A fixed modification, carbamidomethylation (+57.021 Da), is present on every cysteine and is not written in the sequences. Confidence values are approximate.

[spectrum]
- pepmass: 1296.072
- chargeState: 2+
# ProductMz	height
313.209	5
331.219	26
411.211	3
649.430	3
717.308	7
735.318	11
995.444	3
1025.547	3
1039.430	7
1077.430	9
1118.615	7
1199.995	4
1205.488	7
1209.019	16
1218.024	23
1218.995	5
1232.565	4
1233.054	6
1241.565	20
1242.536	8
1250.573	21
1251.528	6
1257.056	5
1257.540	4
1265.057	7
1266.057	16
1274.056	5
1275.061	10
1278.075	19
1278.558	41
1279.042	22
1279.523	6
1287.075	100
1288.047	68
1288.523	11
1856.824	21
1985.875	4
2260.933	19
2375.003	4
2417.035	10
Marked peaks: none made
Peptide call: no reliable match
Neutral mass: 2590.129 Da

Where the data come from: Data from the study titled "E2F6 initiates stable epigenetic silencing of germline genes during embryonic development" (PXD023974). The sample material stems from Mus musculus. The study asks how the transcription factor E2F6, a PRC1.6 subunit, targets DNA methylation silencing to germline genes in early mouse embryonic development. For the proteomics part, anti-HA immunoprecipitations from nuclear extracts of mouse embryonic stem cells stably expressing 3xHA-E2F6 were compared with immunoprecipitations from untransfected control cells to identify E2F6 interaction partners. Conditions of this sample: strain: E14TG2a embryonic stem cells; material: nuclear extract; genotype: 3xHA-E2F6 expressing; treatment: anti-HA immunoprecipitation. Measurements were performed with Q Exactive Plus as the instrument.